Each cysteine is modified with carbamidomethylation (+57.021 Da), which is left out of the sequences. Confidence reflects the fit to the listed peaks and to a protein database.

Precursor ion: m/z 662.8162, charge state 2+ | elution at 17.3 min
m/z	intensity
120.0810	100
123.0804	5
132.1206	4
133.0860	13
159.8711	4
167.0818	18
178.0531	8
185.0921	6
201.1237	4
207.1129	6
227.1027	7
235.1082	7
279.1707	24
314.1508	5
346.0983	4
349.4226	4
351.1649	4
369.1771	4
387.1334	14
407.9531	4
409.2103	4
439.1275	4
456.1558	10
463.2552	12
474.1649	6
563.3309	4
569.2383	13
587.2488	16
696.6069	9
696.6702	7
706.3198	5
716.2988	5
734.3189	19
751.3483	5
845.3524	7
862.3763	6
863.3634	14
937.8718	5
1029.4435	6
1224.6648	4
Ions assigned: 279.1707: y2 +FL, 463.2552: y4 +PS, 387.1334: b3 +CPE, 474.1649: b4 +S, 587.2488: b5 +L, 734.3189: b6 +F, 862.3763: b7 +Q, 456.1558: b4-H2O, 569.2383: b5-H2O, 845.3524: b7-NH3, 1029.4435: b9-NH3, 706.3198: a6, 167.0818: int PS-H2O, 185.0921: int PS, 201.1237: int SL, 207.1129: int SF-CO, 227.1027: int PE, 235.1082: int SF, 120.0810: immonium F
Ranked matches: {"CPESLFQPSFL": 0.99}
PTMs: only the fixed ones
Chemical formula: C61H89N13O18S
Calculated mass: 1323.6169 Da
Intensity explained: 70%
Bond coverage: 6 of 10
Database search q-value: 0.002
Residues whose order the peaks leave open: C1-E3, P8-S9, F10-L11

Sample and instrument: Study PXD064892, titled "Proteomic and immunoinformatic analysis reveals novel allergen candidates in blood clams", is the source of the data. Cleaved with trypsin. Acquisition was done on Orbitrap Exploris 240.